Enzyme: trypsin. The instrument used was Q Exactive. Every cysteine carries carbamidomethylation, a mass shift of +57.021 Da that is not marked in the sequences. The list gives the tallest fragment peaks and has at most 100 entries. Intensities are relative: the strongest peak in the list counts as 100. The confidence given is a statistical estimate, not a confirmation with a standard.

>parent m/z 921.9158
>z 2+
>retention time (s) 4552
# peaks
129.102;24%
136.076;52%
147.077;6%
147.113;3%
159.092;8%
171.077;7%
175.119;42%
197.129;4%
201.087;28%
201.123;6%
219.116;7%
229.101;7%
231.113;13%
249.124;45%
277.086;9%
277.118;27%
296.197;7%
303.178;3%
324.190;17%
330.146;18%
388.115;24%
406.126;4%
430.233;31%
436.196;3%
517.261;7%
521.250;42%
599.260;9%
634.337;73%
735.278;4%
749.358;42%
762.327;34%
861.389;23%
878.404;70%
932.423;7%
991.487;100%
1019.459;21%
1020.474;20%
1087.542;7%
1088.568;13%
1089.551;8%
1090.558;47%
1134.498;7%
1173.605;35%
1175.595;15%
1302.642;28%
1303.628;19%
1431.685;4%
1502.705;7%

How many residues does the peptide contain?
Peptide length = 15 residues.

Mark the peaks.
m/z 175.119: y1
m/z 201.087: internal-AE
m/z 201.123: internal-IS
m/z 249.124: a2
m/z 277.086: internal-EM[Oxidation]
m/z 277.118: b2
m/z 303.178: y2
m/z 330.146: b3-H2O
m/z 388.115: internal-EEM[Oxidation]-H2O
m/z 406.126: internal-EEM[Oxidation]
m/z 521.250: y4
m/z 634.337: y5
m/z 749.358: y6
m/z 878.404: y7
m/z 991.487: y8
m/z 1090.558: y9
m/z 1302.642: y11-CH4SO
m/z 1431.685: y12-CH4SO

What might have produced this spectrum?
EFAEEM[Oxidation]VLEDISMQR (99%)